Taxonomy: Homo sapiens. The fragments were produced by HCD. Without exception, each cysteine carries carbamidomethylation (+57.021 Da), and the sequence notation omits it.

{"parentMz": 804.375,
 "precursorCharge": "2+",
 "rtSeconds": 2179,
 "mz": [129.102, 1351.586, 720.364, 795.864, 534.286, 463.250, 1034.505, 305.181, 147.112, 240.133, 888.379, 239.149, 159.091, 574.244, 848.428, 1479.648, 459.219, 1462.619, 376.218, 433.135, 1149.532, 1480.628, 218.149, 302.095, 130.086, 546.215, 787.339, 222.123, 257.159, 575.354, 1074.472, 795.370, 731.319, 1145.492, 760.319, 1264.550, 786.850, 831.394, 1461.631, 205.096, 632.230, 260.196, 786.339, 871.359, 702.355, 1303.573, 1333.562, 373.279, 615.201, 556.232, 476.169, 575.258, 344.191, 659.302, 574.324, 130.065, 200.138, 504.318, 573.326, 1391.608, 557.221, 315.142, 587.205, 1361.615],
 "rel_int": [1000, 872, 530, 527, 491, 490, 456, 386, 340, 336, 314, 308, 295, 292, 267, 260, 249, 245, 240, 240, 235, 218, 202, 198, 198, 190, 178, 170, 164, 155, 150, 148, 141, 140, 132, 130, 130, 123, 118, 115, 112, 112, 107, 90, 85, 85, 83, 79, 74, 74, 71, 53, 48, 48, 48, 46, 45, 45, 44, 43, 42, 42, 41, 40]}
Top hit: KQSDDWQWASASAK (secure)
Modifications: none
Molecular formula: C70H102N20O24
Share of listed intensity explained: 80%
Backbone bonds with an ion: 13 of 13
Species: Homo sapiens
Marked peaks:
y1-H2O 129.102
y1-NH3 130.086
y1 147.112
immonium W 159.091
y2-H2O 200.138
y2 218.149
b2-H2O 239.149
b2-NH3 240.133
b2 257.159
y3 305.181
int(WQ) 315.142
b3 344.191
y4 376.218
b4 459.219
y5 463.250
y6 534.286
b5-H2O 556.232
b5-NH3 557.221
b5 574.244
y7-H2O 702.355
y7 720.364
b13++ 731.319
b6 760.319
parent-H2O++ 795.370
parent-NH3++ 795.864
y8-NH3 831.394
y8 848.428
b7-NH3 871.359
b7 888.379
y9 1034.505
b8 1074.472
b9 1145.492
y10 1149.532
y11 1264.550
b11 1303.573
y12-H2O 1333.562
y12 1351.586
b13 1461.631
y13-NH3 1462.619
y13 1479.648